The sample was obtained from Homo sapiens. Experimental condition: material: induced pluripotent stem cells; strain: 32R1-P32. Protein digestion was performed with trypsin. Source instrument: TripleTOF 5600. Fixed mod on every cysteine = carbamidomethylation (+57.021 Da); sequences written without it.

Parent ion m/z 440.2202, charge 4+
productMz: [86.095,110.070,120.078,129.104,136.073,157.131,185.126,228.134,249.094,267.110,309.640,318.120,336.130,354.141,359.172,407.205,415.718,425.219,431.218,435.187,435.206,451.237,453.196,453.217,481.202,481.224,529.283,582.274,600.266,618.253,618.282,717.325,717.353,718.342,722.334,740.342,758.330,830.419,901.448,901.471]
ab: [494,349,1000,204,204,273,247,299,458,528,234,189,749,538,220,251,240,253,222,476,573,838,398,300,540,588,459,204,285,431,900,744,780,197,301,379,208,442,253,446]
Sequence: EHSVFTGVAIVHCSSK
Conf.: 0.99
Mods: only the fixed ones
Formula: C76H120N22O24S
Monoisotopic mass: 1756.8567 Da
Error: -2.8 ppm
Matched intensity: 63%
Bond coverage: 10 of 15
Protein: Probable bifunctional dTTP/UTP pyrophosphatase/methyltransferase protein (ASMTL, O95671)
Location: 118-133
Observed mass: 1756.852 Da
Assigned peaks: 86.095 = imm L/I, 110.070 = imm H, 120.078 = imm F, 129.104 = y1-H2O, 228.134 = internal GVA, 249.094 = b2-H2O, 267.110 = b2, 309.640 = y5^2, 336.130 = b3-H2O, 354.141 = b3, 359.172 = y6^2, 407.205 = y7-NH3^2, 415.718 = y7^2, 435.206 = b4-H2O, 451.237 = y8^2, 453.217 = b4, 481.202 = y4, 529.283 = y10^2, 582.274 = b5-H2O, 600.266 = b5, 717.325 = y6, 740.342 = b7-H2O, 830.419 = y7, 901.448 = y8